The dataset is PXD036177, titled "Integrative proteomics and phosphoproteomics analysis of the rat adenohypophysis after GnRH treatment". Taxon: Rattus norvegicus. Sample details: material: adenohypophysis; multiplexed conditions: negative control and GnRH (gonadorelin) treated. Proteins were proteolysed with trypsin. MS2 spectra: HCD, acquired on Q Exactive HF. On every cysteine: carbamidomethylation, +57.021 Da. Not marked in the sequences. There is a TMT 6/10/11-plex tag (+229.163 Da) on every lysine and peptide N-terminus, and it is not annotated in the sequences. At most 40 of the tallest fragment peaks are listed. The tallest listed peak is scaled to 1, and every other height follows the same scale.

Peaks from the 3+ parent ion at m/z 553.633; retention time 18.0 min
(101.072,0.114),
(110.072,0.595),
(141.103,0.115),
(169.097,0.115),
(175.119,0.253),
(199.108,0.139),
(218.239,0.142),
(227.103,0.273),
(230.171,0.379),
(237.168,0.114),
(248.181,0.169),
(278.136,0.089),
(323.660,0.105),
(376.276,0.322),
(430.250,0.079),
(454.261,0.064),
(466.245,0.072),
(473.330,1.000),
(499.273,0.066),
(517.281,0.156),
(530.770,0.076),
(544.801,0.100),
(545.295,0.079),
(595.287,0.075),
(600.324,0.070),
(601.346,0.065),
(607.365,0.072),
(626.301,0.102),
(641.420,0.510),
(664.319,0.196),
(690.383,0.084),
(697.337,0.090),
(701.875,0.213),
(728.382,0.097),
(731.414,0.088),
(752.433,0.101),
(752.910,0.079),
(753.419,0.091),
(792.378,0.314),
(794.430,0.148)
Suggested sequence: EASM[+15.9949]QPEPAPK - 99%
PTMs: oxidation on M4
Formula: C66[13C]8H121N15[15N]2O23S
Calculated monoisotopic mass: 1657.8751 Da
Matched intensity: 58%
Cleavages seen: 7 of 10
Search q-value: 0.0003
Order not shown by the fragments: E1-A2, P6-E7, P8-A9
Peak identities:
- 101.072: imm(Q)
- 141.103: internal PA-CO
- 169.097: internal PA
- 199.108: internal PE-CO
- 227.103: internal PE
- 230.171: cleaved tag
- 237.168: y2++
- 376.276: y1
- 430.250: b2
- 473.330: y2
- 499.273: b3-H2O
- 517.281: b3
- 600.324: b4-CH4SO
- 641.420: y4
- 664.319: b4
- 728.382: b5-CH4SO
- 792.378: b5